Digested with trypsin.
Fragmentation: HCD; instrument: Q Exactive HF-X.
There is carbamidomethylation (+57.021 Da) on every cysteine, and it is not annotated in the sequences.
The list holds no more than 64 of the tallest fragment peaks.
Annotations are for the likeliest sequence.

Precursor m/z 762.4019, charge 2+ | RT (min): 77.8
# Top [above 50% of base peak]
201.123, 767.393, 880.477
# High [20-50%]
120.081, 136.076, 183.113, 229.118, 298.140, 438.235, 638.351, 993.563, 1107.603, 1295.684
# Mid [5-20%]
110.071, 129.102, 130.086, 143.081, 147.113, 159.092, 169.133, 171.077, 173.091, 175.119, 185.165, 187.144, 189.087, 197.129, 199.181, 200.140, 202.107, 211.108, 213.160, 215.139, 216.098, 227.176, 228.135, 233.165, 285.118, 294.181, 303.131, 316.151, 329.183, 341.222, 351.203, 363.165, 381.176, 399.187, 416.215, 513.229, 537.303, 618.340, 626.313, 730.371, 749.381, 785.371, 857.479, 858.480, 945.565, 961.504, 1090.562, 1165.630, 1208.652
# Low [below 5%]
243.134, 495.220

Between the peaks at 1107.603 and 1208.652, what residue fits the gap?
A gap of 101.049 fits threonine (T), residue mass 101.048.

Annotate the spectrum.
147.113 = y1 +K, 294.181 = y2 +F, 351.203 = y3 +G, 438.235 = y4 +S, 537.303 = y5 +V, 638.351 = y6 +T, 767.393 = y7 +E, 880.477 = y8 +L, 993.563 = y9 +L, 1107.603 = y10 +N, 1208.652 = y11 +T, 1295.684 = y12 +S, 229.118 = b2 +EV, 316.151 = b3 +S, 129.102 = y1-H2O, 130.086 = y1-NH3, 749.381 = y7-H2O, 211.108 = b2-H2O, 298.140 = b3-H2O, 399.187 = b4-H2O, 513.229 = b5-H2O, 626.313 = b6-H2O, 201.123 = a2, 171.077 = int ST-H2O, 189.087 = int ST, 199.181 = int LL-CO, 200.140 = int NL-CO, 215.139 = int LE-CO, 216.098 = int TN, 227.176 = int LL, 228.135 = int NL, 243.134 = int LE, 285.118 = int STN-H2O, 303.131 = int STN, 329.183 = int TNL, 416.215 = int STNL, 120.081 = immonium F

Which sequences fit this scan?
1) EVSTNLLETVSGFK, confident, 99%